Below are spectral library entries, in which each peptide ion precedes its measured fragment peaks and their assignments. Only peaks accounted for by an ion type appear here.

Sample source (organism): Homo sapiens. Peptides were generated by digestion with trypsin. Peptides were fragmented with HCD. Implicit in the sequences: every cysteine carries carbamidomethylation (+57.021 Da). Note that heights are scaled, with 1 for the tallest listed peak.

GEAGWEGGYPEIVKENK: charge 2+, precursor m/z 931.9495
m/z 102.055 intensidad 0.08 = imm E,
m/z 129.102 intensidad 0.83 = y(1)-H2O,
m/z 130.087 intensidad 0.08 = y(1)-NH3,
m/z 136.076 intensidad 0.44 = imm Y,
m/z 147.113 intensidad 0.34 = y(1),
m/z 159.078 intensidad 0.09 = a(2),
m/z 159.092 intensidad 0.47 = imm W,
m/z 187.072 intensidad 0.23 = b(2),
m/z 244.130 intensidad 0.08 = y(2)-NH3,
m/z 258.109 intensidad 0.10 = b(3),
m/z 261.157 intensidad 0.21 = y(2),
m/z 315.132 intensidad 0.10 = b(4),
m/z 340.188 intensidad 0.09 = internal PEI,
m/z 372.189 intensidad 0.09 = y(3)-H2O,
m/z 390.199 intensidad 0.07 = y(3),
m/z 473.215 intensidad 0.51 = a(5),
m/z 501.206 intensidad 0.10 = b(5),
m/z 518.294 intensidad 0.54 = y(4),
m/z 617.356 intensidad 0.23 = y(5),
m/z 766.373 intensidad 0.08 = y(13)-NH3++,
m/z 803.390 intensidad 0.10 = y(14)++,
m/z 889.343 intensidad 0.09 = b(9)-H2O,
m/z 956.540 intensidad 1.00 = y(8),
m/z 1176.620 intensidad 0.24 = y(10),
m/z 1233.640 intensidad 0.72 = y(11),
m/z 1362.692 intensidad 0.13 = y(12)
Assignment confidence: secure